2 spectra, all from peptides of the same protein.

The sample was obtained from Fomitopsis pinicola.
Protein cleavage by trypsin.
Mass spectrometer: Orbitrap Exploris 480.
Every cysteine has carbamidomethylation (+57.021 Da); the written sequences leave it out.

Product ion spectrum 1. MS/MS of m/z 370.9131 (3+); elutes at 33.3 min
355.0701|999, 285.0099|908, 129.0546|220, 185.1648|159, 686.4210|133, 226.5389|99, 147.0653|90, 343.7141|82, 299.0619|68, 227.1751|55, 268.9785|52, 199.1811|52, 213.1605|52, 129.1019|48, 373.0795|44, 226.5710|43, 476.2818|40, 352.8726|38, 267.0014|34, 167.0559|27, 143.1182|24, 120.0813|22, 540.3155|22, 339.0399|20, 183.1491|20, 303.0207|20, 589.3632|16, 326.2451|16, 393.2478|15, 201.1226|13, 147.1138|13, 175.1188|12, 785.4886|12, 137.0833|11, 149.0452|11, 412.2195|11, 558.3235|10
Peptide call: VLIVPLSNKK, 99%
Peak assignments:
129.1019: y1-H2O
147.1138: y1
185.1648: a2
213.1605: b2
326.2451: b3
343.7141: y6²⁺
393.2478: y7²⁺
476.2818: y4
589.3632: y5
686.4210: y6
785.4886: y7

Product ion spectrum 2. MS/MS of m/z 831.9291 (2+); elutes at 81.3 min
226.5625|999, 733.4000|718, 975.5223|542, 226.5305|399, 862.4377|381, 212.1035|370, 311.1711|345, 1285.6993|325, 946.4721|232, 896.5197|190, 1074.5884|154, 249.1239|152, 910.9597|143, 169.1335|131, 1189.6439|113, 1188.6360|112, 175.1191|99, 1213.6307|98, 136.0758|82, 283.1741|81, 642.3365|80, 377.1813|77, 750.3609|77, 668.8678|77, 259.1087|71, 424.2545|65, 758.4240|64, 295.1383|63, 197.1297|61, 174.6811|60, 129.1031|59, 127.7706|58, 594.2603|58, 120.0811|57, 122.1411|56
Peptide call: EFTPNVIEPSFGLGR, 99%
Peak assignments:
120.0811: imm F
175.1191: y1
249.1239: a2
259.1087: b2-H2O
311.1711: int(PNV)
424.2545: int(PNVI)
733.4000: y7
862.4377: y8
975.5223: y9
1074.5884: y10
1188.6360: y11
1189.6439: y11+i
1285.6993: y12

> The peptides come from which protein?
glycine--tRNA ligase (FOMPIDRAFT_1112855, S8EPC4, Fomitopsis schrenkii).

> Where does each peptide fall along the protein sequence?
EFTPNVIEPSFGLGR (495-509), VLIVPLSNKK (542-551).

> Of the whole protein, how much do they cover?
Sequence coverage is 4% (25 of 657 residues).